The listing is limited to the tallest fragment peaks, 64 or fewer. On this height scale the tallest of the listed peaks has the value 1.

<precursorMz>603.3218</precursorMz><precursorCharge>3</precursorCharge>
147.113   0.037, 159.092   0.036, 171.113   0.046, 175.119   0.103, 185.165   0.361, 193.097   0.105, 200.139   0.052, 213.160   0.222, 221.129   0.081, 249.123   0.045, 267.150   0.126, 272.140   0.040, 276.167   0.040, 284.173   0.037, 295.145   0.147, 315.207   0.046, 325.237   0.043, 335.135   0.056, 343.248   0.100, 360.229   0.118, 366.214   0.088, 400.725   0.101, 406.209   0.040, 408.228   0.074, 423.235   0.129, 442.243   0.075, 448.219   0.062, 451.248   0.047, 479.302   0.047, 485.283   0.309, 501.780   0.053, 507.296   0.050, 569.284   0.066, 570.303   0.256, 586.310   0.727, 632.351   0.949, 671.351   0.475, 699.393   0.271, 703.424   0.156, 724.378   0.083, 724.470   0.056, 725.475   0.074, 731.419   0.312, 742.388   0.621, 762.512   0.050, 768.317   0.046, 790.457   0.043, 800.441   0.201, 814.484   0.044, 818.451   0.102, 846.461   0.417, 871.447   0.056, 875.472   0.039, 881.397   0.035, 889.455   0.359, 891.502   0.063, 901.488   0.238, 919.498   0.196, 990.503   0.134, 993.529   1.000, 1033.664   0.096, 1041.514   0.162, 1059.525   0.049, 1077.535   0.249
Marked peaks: 175.119 (y1 +R), 276.167 (y2 +T), 423.235 (y3 +F), 570.303 (y4 +F), 671.351 (y5 +T), 742.388 (y6 +A), 889.455 (y7 +F), 990.503 (y8 +T), 1077.535 (y9 +S), 485.283 (b4), 632.351 (b5 +F), 731.419 (b6 +V), 366.214 (b6²⁺), 818.451 (b7 +S), 919.498 (b8 +T), 406.209 (y3-NH3), 724.378 (y6-H2O), 871.447 (y7-H2O), 1059.525 (y9-H2O), 800.441 (b7-H2O), 400.725 (b7-H2O²⁺), 901.488 (b8-H2O), 451.248 (b8-H2O²⁺), 703.424 (a6), 790.457 (a7), 891.502 (a8), 171.113 (internal VA), 221.129 (internal TF-CO), 249.123 (internal TF), 267.150 (internal FF-CO), 295.145 (internal FF)
Best candidate: [+57.0215]-RTVAFVSTFATFFTR
Conf.: 35%
Measured neutral mass: 1806.944 Da

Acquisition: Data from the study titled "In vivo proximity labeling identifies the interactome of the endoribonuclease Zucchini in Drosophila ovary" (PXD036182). The sample is from Drosophila melanogaster. Conditions of this sample: material: ovary; genotype: transgenic Zucchini-TurboID; treatment: bait: Zucchini-TurboID; extract: streptavidin-enriched biotinylated peptides. Protease: trypsin. Mass spectrometer: Orbitrap Eclipse. Fragmentation method: HCD.